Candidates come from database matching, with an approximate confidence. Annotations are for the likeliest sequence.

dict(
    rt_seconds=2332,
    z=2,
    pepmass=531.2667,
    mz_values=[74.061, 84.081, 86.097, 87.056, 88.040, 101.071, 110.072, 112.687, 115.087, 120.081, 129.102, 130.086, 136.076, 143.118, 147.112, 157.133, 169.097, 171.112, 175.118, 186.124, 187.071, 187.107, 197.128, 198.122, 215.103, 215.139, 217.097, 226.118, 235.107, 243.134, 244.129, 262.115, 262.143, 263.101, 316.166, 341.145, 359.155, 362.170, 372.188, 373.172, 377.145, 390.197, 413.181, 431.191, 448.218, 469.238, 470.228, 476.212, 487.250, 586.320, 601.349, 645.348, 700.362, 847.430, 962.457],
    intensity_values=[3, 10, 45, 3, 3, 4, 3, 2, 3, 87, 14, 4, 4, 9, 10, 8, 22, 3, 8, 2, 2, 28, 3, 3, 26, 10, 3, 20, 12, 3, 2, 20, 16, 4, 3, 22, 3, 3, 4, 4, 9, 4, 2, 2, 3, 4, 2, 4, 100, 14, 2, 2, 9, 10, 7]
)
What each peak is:
147.11: y1
262.14: y2
390.20: y3
487.25: y4
244.13: y4++
586.32: y5
700.36: y6
847.43: y7
962.46: y8
215.10: b2
362.17: b3
476.21: b4
129.10: y1-H2O
130.09: y1-NH3
372.19: y3-H2O
373.17: y3-NH3
469.24: y4-H2O
470.23: y4-NH3
187.11: a2
448.22: a4
197.13: internal VP
198.12: internal PQ-CO
226.12: internal PQ
235.11: internal DF-CO
263.10: internal DF
341.15: internal PQD
377.15: internal DFN
84.08: imm. K-NH3
87.06: imm. N
88.04: imm. D
101.07: imm. Q
120.08: imm. F
Sequence: VDFNVPQDK
Probability: 0.99
Next best: none
Mods: none | Formula: C47H72N12O16 | Monoisotopic mass: 1060.5189 Da | Error: -0.1 ppm | Measured neutral mass: 1060.519 Da | Stretches of unproven order: none

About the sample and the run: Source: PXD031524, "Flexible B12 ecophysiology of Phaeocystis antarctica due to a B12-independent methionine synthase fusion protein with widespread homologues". The biological material was derived from Phaeocystis antarctica. The study examines how the Antarctic haptophyte Phaeocystis antarctica responds to a matrix of iron and vitamin B12 conditions, testing whether it requires B12. Cultures were analysed by label-free shotgun proteomics with proteogenomics, which detected a B12-independent methionine synthase fusion protein (MetE-fusion). Digestion: trypsin. Data were collected on Q Exactive.